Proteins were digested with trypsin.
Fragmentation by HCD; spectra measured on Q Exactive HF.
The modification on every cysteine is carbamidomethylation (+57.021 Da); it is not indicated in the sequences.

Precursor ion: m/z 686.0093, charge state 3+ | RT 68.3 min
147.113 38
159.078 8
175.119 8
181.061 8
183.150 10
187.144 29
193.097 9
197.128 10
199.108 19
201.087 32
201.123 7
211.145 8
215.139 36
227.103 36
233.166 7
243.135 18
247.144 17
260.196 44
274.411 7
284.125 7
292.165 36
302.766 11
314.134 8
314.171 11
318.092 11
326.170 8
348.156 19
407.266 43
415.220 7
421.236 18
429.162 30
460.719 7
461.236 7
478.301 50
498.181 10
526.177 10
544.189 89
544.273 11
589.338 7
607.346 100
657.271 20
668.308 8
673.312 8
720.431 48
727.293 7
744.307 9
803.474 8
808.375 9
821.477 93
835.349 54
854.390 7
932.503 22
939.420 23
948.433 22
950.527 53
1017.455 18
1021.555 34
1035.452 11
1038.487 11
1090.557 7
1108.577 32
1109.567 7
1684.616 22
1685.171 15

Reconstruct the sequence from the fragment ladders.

From precursor m/z 686.0093 and charge 3+, the neutral mass comes to 2055.006 Da.

Take water plus a proton (19.018) as the start and read the y series from the C-terminus:
y1 147.113: +128.095 = K
y2 260.196: +113.083 = L/I
y3 407.266: +147.070 = F
y4 478.301: +71.035 = A
y5 607.346: +129.045 = E
y6 720.431: +113.085 = L/I
y7 821.477: +101.046 = T
y8 950.527: +129.050 = E
y9 1021.555: +71.028 = A
y10 1108.577: +87.022 = S
MH+ minus the last y ion: 947.44 = a gap that this step does not resolve

b series, reading in from the N-terminus, initial value a proton (1.007):
b2 292.165: +291.158 = possibly K + Y (order not shown)
b? 835.349: +543.184 = a gap that this step does not resolve
b? 948.433: +113.084 = L/I
b? 1035.452: +87.019 = S

The steps fix [gap 291.158][gap 543.184]LSAETLEAFLK, where a mass stands for residues that they leave open. I and L are not distinguished.

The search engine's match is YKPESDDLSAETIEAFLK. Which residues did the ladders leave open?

291.158: YK, 291.158 by calculation
543.184: PESDD, 543.181 by calculation
The peptide's calculated mass is 2055.005 Da.

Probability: 0.99
Peak identities:
147.113 → y1
260.196 → y2
407.266 → y3
478.301 → y4
607.346 → y5
720.431 → y6
821.477 → y7
950.527 → y8
1021.555 → y9
1108.577 → y10
292.165 → b2
835.349 → b7
948.433 → b8
1035.452 → b9
589.338 → y5-18
803.474 → y7-18
932.503 → y8-18
1017.455 → b9-18
159.078 → SA internal
187.144 → TI-28 internal
197.128 → TI-18 internal
199.108 → PE-28 internal
201.087 → AE internal
201.123 → LS internal
215.139 → TI internal
227.103 → PE internal
243.135 → IE internal
314.134 → PES internal
314.171 → IEA internal
318.092 → SDD internal
348.156 → EAF internal
415.220 → AETI internal
429.162 → PESD internal
544.189 → PESDD internal
657.271 → PESDDL internal